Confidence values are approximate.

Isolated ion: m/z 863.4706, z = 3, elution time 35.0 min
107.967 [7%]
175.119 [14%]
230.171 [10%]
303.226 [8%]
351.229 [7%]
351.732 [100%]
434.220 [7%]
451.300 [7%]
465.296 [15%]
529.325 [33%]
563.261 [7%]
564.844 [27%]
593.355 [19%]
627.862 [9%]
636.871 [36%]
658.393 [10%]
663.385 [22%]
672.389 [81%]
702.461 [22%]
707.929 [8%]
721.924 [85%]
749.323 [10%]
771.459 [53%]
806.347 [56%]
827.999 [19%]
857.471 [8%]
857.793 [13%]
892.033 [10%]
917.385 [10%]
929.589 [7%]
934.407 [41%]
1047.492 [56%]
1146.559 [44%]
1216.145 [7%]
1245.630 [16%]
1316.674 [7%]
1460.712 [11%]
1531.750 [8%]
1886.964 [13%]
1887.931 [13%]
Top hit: (+229.16)-K(+229.16)N(+0.98)GAVQAGSAVVLQGGEEMQR
ID confidence: confident
Mods: a TMT 6/10/11-plex tag on the N-terminus, a TMT 6/10/11-plex tag on K1 and deamidation on N2
Chemical formula: C103[13C]8H188N30[15N]2O36S
Monoisotopic mass: 2587.3794 Da
Error: +4.1 ppm
Cleavages seen: 15 of 20
Measured neutral mass: 2587.390 Da
Order not shown by the fragments: K1-N2, G3-V5, G16-E17, M19-Q20
Labelled peaks: 175.119: y1 | 434.220: y3 | 563.261: y4 | 749.323: y6 | 806.347: y7 | 934.407: y8 | 1047.492: y9 | 1146.559: y10 | 1245.630: y11 | 1316.674: y12 | 1460.712: y14 | 1531.750: y15 | 702.461: b2 | 351.732: b2^2 | 929.589: b5 | 465.296: b5^2 | 529.325: b6^2 | 564.844: b7^2 | 593.355: b8^2 | 636.871: b9^2 | 672.389: b10^2 | 721.924: b11^2 | 771.459: b12^2 | 827.999: b13^2 | 892.033: b14^2 | 917.385: y8-NH3 | 627.862: b9-H2O^2 | 663.385: b10-H2O^2 | 857.471: precursor-H2O^3 | 857.793: precursor-NH3^3 | 230.171: whole tag

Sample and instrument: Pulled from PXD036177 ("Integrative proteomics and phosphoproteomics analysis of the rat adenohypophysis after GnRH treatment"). This sample is of Rattus norvegicus origin. Experimental condition: material: adenohypophysis; multiplexed conditions: negative control and GnRH (gonadorelin) treated. The digestion used trypsin. How were the spectra acquired? On Q Exactive HF, using HCD.